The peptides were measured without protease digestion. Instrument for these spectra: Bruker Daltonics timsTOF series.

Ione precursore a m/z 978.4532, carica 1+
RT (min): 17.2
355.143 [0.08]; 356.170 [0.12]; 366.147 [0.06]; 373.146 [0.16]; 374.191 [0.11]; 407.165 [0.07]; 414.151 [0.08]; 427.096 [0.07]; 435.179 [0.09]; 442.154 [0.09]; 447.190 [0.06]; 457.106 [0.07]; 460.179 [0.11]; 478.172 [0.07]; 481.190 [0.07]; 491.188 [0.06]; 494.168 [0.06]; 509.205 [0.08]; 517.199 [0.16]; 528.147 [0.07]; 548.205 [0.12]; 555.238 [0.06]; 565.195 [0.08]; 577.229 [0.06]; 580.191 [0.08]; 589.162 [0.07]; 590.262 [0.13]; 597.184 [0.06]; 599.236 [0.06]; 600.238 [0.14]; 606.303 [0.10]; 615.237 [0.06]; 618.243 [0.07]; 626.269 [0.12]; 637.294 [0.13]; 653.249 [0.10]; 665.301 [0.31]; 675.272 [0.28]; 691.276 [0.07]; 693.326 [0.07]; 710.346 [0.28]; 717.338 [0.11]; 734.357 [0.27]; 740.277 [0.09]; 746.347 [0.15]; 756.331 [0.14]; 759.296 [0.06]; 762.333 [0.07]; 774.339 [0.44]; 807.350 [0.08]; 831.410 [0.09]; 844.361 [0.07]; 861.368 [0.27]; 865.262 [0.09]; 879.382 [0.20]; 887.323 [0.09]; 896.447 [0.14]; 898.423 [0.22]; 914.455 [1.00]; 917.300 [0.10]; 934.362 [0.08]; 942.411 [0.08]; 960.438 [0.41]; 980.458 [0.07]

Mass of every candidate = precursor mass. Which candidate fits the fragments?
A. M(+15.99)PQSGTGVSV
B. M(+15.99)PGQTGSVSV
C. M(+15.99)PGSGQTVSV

A.

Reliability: confident
Marked peaks:
b(3)+ 373.146
b(4)+ 460.179
b(5)+ 517.199
b(6)-H2O+ 600.238
y(7)+ 606.303
b(6)+ 618.243
b(7)+ 675.272
b(8)-CH4SO+ 710.346
y(8)-NH3+ 717.338
y(8)+ 734.357
a(8)+ 746.347
b(8)-H2O+ 756.331
b(8)+ 774.339
y(9)+ 831.410
b(9)+ 861.368
parent-CH4SO+ 914.455
parent-H2O+ 960.438